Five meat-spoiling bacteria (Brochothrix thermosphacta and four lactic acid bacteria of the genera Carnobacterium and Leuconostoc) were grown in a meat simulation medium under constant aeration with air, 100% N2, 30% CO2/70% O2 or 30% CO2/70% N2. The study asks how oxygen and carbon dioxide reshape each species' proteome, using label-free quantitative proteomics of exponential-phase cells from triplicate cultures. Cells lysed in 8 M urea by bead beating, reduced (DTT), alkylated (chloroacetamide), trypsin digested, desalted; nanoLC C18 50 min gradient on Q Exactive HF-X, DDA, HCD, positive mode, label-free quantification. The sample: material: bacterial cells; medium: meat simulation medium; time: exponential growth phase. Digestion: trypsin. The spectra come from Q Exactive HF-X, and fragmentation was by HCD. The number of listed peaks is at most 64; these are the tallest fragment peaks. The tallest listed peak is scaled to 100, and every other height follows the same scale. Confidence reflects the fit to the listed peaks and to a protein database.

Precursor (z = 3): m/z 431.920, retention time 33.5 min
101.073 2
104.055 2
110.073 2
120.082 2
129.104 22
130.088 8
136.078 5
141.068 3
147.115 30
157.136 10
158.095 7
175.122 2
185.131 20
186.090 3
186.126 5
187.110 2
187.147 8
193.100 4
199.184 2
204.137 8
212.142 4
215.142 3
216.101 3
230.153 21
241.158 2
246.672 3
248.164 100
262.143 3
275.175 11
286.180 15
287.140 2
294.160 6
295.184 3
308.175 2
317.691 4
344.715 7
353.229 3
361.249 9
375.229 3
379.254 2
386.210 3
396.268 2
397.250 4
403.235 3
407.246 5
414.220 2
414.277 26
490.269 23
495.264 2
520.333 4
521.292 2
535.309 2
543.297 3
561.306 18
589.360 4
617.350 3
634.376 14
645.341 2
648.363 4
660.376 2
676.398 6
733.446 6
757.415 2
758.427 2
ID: VGHIINVASQAGK
Chance of being right: 0.99
Mods: none
Matched intensity: 38%
Order taken from the database: V1-H3
Interpreted peaks: 147.115 (y1), 204.137 (y2), 275.175 (y3), 403.235 (y4), 490.269 (y5), 561.306 (y6), 660.376 (y7), 294.160 (b3), 407.246 (b4), 520.333 (b5), 634.376 (b6), 317.691 (b6++), 733.446 (b7), 130.088 (y1-NH3), 186.126 (y2-H2O), 187.110 (y2-NH3), 386.210 (y4-NH3), 543.297 (y6-H2O), 617.350 (b6-NH3), 129.104 (a2), 287.140 (internal ASQ), 308.175 (internal GHI), 101.073 (imm. Q), 110.073 (imm. H)